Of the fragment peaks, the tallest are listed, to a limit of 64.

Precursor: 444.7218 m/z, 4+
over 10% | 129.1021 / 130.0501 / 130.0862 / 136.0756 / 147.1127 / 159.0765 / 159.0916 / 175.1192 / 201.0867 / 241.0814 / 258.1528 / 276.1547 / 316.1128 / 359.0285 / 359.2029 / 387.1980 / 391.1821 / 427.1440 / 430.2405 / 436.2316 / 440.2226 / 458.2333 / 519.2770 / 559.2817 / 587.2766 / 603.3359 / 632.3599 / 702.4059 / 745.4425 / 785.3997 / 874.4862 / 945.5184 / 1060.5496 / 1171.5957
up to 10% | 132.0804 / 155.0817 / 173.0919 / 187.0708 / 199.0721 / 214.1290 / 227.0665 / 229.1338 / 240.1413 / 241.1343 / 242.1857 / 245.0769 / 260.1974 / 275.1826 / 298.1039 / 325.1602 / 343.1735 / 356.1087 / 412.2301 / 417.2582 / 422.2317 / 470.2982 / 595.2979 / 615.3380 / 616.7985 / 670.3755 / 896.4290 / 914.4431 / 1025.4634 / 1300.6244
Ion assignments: 147.1127 y1 +K | 276.1547 y2 +E | 391.1821 y3 +D | 519.2770 y4 +K | 632.3599 y5 +L | 745.4425 y6 +L | 874.4862 y7 +E | 945.5184 y8 +A | 1060.5496 y9 +D | 595.2979 y10^2 +E | 258.1528 b2 +RT | 387.1980 b3 +E | 458.2333 b4 +A | 587.2766 b5 +E | 129.1021 y1-H2O | 130.0862 y1-NH3 | 615.3380 y5-NH3 | 1300.6244 y11-H2O | 240.1413 b2-H2O | 359.2029 a3 | 430.2405 a4 | 559.2817 a5 | 159.0765 int(DA-CO) | 173.0919 int(EA-CO) | 187.0708 int(DA) | 201.0867 int(EA) | 227.0665 int(ED-H2O) | 242.1857 int(LK) | 245.0769 int(ED) | 298.1039 int(EDA-H2O) | 316.1128 int(EDA) | 470.2982 int(LLKD)
Match: RTEAEEDAELLKDEK
Assignment confidence: 99%
PTMs: none
Molecular formula: C73H122N20O31
Monoisotopic mass: 1774.8585 Da
Explained intensity: 65%
Bonds covered: 13 of 14
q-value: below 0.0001
Species: Sordaria macrospora
Neutral mass: 1774.858 Da
Residues whose order the peaks leave open: R1-T2

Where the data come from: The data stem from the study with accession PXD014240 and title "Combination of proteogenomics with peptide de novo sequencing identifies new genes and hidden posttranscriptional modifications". Sample origin: Sordaria macrospora. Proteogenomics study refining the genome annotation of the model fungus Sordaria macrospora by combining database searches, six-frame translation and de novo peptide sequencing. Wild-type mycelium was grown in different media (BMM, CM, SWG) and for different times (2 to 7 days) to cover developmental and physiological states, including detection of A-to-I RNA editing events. The sample: strain: R19027 (wild type); genotype: wild type; genome: PRJNA391581; material: mycelium; time: 7 days; medium: BMM liquid medium; method: trypsin digestion, pH 8. The protein sample was treated with trypsin for digestion.